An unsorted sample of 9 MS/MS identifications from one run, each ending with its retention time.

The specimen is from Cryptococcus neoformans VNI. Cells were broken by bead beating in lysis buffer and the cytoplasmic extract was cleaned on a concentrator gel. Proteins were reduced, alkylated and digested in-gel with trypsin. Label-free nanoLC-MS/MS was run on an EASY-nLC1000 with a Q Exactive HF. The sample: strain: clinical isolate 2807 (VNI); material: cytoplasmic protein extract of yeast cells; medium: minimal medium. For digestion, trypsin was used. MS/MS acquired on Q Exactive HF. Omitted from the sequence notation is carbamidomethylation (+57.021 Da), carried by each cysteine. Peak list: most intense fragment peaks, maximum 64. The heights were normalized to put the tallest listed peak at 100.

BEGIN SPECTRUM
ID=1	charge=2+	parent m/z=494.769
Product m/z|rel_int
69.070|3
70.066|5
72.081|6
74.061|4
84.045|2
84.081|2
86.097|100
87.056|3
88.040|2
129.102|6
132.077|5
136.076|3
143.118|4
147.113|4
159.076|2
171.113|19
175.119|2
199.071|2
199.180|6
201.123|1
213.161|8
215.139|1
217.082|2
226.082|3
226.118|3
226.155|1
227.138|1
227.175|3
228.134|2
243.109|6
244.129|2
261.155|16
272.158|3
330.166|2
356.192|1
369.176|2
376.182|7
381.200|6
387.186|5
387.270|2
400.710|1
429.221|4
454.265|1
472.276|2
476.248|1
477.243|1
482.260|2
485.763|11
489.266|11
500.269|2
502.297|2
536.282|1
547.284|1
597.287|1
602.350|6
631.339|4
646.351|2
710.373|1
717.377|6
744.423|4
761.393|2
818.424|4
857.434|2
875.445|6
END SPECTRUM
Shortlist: {"IGTDILDNK": "99%"}
Peaks accounted for: y1 +K at 147.113; y2 +N at 261.155; y3 +D at 376.182; y4 +L at 489.266; y5 +I at 602.350; y6 +D at 717.377; y7 +T at 818.424; y8 +G at 875.445; b2 +IG at 171.113; b3 +T at 272.158; b4 +D at 387.186; b5 +I at 500.269; y1-18 at 129.102; y2-17 at 244.129; y7-18^2 at 400.710; y8-18 at 857.434; y8-18^2 at 429.221; b4-18 at 369.176; b5-18 at 482.260; b7-18 at 710.373; a2 at 143.118; a5 at 472.276; parent-18^2 at 485.763; int. GT at 159.076; int. TD-18 at 199.071; int. IL-28 at 199.180; int. TD at 217.082; int. IL at 227.175; int. TDI at 330.166; imm T at 74.061; imm K-17 at 84.081; imm L/I at 86.097; imm N at 87.056; imm D at 88.040
tR = 57.3 min

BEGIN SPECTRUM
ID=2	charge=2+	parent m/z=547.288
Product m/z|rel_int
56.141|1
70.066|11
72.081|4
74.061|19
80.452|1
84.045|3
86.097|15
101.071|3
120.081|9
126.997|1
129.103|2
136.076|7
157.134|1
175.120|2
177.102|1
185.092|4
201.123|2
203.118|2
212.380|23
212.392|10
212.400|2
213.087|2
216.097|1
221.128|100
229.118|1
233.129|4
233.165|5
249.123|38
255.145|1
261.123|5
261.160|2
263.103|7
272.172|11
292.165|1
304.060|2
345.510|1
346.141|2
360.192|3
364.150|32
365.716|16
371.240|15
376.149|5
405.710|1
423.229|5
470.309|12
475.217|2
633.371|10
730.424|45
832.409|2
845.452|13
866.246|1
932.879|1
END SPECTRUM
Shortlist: {"TFDPYVVPR": "99%"}
Peaks accounted for: y1 +R at 175.120; y2 +P at 272.172; y3 +V at 371.240; y4 +V at 470.309; y5 +Y at 633.371; y6 +P at 730.424; y6^2 at 365.716; y7 +D at 845.452; y7^2 at 423.229; b2 +TF at 249.123; b3 +D at 364.150; y2-17 at 255.145; b3-18 at 346.141; a1 at 74.061; a2 at 221.128; int. DP-28 at 185.092; int. DP at 213.087; int. PY-28 at 233.129; int. PY at 261.123; int. FD at 263.103; int. PYV at 360.192; int. DPY at 376.149; int. DPYV at 475.217; imm P at 70.066; imm V at 72.081; imm F at 120.081; imm Y at 136.076
tR = 70.6 min

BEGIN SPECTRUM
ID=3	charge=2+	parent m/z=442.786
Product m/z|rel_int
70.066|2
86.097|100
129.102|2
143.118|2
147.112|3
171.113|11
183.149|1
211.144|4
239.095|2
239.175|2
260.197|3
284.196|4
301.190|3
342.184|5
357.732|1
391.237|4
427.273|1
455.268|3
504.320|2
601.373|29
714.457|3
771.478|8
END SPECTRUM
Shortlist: {"LGLPLMLK": "99%"}
Peaks accounted for: y1 +K at 147.112; y2 +L at 260.197; y3 +M at 391.237; y4 +L at 504.320; y5 +P at 601.373; y5^2 at 301.190; y6 +L at 714.457; y6^2 at 357.732; y7 +G at 771.478; b2 +LG at 171.113; b3 +L at 284.196; y1-18 at 129.102; a2 at 143.118; int. LP-28 at 183.149; int. LP at 211.144; int. PLM at 342.184; int. LPLM at 455.268; imm P at 70.066; imm L/I at 86.097
tR = 96.1 min

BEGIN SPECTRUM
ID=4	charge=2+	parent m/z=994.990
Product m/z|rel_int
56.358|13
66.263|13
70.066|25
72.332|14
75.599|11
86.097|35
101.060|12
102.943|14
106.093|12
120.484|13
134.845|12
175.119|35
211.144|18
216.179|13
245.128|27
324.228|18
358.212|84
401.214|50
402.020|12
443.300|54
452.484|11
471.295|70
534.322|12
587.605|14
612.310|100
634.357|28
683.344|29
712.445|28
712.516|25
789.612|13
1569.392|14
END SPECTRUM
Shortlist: {"FPLIYEEQGQTAPNPER": "98%"}
Peaks accounted for: y1 +R at 175.119; y3 +PE at 401.214; y5 +PN at 612.310; y6 +A at 683.344; b2 +FP at 245.128; b3 +L at 358.212; b4 +I at 471.295; b5 +Y at 634.357; a4 at 443.300; int. PL at 211.144; int. PLI at 324.228; imm P at 70.066; imm L/I at 86.097
tR = 83.1 min

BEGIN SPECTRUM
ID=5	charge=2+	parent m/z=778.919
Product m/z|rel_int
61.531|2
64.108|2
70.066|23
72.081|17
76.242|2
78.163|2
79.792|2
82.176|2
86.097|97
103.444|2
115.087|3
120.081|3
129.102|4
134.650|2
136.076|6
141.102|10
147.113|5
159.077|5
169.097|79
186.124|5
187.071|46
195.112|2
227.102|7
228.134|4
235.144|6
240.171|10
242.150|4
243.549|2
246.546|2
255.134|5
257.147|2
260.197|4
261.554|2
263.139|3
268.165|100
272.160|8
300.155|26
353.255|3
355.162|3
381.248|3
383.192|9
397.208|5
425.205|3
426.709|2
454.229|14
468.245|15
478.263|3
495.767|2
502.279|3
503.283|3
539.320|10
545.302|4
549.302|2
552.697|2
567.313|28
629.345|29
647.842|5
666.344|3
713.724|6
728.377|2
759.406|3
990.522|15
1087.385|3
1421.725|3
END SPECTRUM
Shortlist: {"DALPAVPLNYNELK": "99%"}
Peaks accounted for: y1 +K at 147.113; y2 +L at 260.197; y4 +NE at 503.283; y5 +Y at 666.344; y8 +PLN at 990.522; y8^2 at 495.767; y9^2 +V at 545.302; y11^2 +PA at 629.345; b2 +DA at 187.071; b3 +L at 300.155; b4 +P at 397.208; b5 +A at 468.245; b6 +V at 567.313; y1-18 at 129.102; b6-18 at 549.302; a2 at 159.077; a3 at 272.160; a6 at 539.320; int. PA-28 at 141.102; int. PA at 169.097; int. LN at 228.134; int. PAV at 268.165; int. LPAV at 381.248; imm P at 70.066; imm V at 72.081; imm L/I at 86.097; imm Y at 136.076
tR = 101.6 min

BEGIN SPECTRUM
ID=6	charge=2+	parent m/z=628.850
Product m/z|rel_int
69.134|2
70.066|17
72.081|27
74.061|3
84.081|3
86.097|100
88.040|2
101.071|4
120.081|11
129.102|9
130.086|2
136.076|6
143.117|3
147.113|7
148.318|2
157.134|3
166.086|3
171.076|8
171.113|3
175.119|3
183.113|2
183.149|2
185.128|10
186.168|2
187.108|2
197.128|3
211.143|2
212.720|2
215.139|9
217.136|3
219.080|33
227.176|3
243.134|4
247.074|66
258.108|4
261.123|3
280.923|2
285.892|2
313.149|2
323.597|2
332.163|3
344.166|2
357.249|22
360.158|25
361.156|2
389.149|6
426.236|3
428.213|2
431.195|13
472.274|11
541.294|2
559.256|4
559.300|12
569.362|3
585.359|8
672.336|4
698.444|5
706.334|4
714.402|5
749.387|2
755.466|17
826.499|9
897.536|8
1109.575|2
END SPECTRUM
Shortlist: {"DMIAAGILDPLK": "99%"}
Peaks accounted for: y1 +K at 147.113; y3 +PL at 357.249; y4 +D at 472.274; y5 +L at 585.359; y6 +I at 698.444; y7 +G at 755.466; y8 +A at 826.499; y9 +A at 897.536; b2 +DM at 247.074; b3 +I at 360.158; b4 +A at 431.195; b6 +AG at 559.256; b7 +I at 672.336; y1-18 at 129.102; y1-17 at 130.086; a1 at 88.040; a2 at 219.080; a3 at 332.163; int. GI-28 at 143.117; int. IA-28 at 157.134; int. GI at 171.113; int. PL-28 at 183.149; int. IA at 185.128; int. PL at 211.143; int. IL at 227.176; imm P at 70.066; imm K-17 at 84.081; imm L/I at 86.097
tR = 119.1 min

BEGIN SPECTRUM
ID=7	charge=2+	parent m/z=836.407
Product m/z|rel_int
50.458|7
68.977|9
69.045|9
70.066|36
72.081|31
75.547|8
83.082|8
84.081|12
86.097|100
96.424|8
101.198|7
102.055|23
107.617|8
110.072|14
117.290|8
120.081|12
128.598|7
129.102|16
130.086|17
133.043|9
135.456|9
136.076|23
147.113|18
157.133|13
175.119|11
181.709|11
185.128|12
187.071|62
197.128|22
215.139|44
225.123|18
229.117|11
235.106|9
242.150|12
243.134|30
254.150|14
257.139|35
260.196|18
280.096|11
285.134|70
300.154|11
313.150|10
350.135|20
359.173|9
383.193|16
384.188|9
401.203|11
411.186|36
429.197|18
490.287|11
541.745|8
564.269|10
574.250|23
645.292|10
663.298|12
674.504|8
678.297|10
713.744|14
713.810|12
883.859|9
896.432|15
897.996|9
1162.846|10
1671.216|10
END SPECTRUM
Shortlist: {"ELGEYALENYTEIK": "99%"}
Peaks accounted for: y1 +K at 147.113; y2 +I at 260.196; y4 +TE at 490.287; y7 +ENY at 896.432; b2 +EL at 243.134; b3 +G at 300.154; b4 +E at 429.197; b6 +YA at 663.298; y1-18 at 129.102; y1-17 at 130.086; b2-18 at 225.123; b4-18 at 411.186; b5-18 at 574.250; b6-18 at 645.292; a1 at 102.055; a2 at 215.139; a4 at 401.203; int. GEY at 350.135; imm K-17 at 84.081; imm L/I at 86.097; imm Y at 136.076
tR = 93.8 min

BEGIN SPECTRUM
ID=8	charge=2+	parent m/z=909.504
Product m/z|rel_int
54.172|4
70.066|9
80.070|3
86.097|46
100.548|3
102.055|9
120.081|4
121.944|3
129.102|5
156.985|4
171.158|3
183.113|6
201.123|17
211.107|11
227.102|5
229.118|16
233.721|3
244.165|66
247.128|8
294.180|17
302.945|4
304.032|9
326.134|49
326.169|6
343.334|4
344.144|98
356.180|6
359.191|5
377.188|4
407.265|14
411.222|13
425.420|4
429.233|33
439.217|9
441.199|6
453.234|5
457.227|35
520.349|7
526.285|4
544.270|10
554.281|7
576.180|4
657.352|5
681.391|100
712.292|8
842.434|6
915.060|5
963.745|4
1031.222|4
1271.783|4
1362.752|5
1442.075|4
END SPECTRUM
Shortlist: {"EVDLPPVIIGQIGQDPK": "99%"}
Peaks accounted for: y2 +PK at 244.165; y3 +D at 359.191; y5 +GQ at 544.270; y6 +I at 657.352; y8 +GQ at 842.434; y13^2 at 681.391; b2 +EV at 229.118; b3 +D at 344.144; b4 +L at 457.227; b5 +P at 554.281; y1-18 at 129.102; b2-18 at 211.107; b3-18 at 326.134; b4-18 at 439.217; a1 at 102.055; a2 at 201.123; a4 at 429.233; a5 at 526.285; int. PPV at 294.180; int. DLP at 326.169; int. LPPV at 407.265; int. PPVII at 520.349; imm P at 70.066; imm L/I at 86.097
tR = 113.2 min

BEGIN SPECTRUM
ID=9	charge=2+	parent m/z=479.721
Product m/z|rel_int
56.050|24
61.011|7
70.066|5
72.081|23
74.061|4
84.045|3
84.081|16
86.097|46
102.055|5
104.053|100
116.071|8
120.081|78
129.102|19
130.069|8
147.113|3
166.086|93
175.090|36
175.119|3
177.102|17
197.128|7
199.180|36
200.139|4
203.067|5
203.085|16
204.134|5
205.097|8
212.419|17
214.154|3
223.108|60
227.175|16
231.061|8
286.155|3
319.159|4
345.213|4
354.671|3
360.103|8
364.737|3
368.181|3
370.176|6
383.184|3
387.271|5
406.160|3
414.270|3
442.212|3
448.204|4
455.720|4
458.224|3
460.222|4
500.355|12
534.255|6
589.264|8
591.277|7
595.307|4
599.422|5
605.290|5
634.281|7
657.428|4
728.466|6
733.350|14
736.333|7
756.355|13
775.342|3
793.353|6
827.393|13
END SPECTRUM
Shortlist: {"MAKEEFGF": "99%"}
Peaks accounted for: y1 +F at 166.086; y2 +G at 223.108; y3 +F at 370.176; y6 +KEE at 756.355; y7 +A at 827.393; b2 +MA at 203.085; b4 +KE at 460.222; b5 +E at 589.264; b6 +F at 736.333; b7 +G at 793.353; y2-18 at 205.097; b4-18 at 442.212; b7-18 at 775.342; a2 at 175.090; int. AK at 200.139; int. EEF at 406.160; int. AKEE at 458.224; int. KEEF at 534.255; imm E-18 at 84.045; imm K-17 at 84.081; imm E at 102.055; imm M at 104.053; imm F at 120.081
Likely co-fragmented peptide: DDEVLIVR/2 at m/z 479.76, with y1 at 175.119; b2 at 231.061; b3 at 360.103; y3 at 387.271; y4 at 500.355; y5 at 599.422; y6 at 728.466
tR = 66.9 min